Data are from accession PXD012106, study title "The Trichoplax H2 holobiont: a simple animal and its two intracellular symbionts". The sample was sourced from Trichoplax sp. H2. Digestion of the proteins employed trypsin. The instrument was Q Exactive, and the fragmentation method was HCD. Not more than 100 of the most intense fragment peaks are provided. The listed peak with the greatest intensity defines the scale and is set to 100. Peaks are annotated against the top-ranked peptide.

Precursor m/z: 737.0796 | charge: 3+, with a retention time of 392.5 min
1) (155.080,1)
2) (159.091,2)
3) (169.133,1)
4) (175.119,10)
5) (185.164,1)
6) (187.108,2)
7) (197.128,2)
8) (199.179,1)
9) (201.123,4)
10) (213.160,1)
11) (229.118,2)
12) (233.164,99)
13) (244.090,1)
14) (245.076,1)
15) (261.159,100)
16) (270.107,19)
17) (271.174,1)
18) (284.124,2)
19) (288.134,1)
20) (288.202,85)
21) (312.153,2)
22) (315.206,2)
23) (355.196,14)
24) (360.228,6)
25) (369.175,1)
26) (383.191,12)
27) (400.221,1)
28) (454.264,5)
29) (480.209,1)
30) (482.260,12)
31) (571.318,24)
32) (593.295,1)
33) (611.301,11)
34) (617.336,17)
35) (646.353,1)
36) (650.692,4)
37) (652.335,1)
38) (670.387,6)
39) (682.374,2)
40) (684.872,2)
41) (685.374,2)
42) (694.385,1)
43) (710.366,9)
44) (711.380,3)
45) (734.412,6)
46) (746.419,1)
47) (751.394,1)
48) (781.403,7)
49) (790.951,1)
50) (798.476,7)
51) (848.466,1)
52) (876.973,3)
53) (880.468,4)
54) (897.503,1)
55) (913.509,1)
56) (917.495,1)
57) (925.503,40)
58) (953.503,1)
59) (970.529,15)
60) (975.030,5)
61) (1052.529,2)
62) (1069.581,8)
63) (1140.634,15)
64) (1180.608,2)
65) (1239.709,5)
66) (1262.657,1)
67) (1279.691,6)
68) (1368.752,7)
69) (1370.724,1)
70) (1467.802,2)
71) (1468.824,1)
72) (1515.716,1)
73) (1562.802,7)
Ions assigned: 175.12 y1 +R, 288.20 y2 +I, 571.32 y5 +PAD, 670.39 y6 +V, 798.48 y7 +K, 913.51 y8 +D, 1368.75 y13, 684.87 y13^2+, 1467.80 y14 +V, 734.41 y14^2+, 790.95 y15^2+ +I, 848.47 y16^2+ +D, 876.97 y17^2+ +G, 925.50 y18^2+ +P, 617.34 y18^3+, 975.03 y19^2+ +V, 261.16 b2 +FL, 360.23 b3 +V, 970.53 b9, 1069.58 b10 +V, 1140.63 b11 +A, 1239.71 b12 +V, 271.17 y2-NH3, 953.50 y9-NH3, 233.16 a2, 155.08 int. PG, 169.13 int. VP-CO, 185.16 int. LV-CO, 197.13 int. VP, 201.12 int. DI-CO, 213.16 int. LV, 229.12 int. DI, 270.11 int. PGD, 284.12 int. PAD, 369.18 int. VPGD, 383.19 int. PGDI, 400.22 int. VGDK, 482.26 int. PGDIV, 611.30 int. PGDIVE, 685.37 y13^2+ isotope
Candidate peptides:
#1 FLVPGDIVEVAVGDKVPADIR (secure, 99%)
Modifications: none
Elemental formula: C101H165N25O30
Monoisotopic mass: 2208.2154 Da
Error: +0.7 ppm
Matched intensity: 86%
Bond coverage: 17 of 20
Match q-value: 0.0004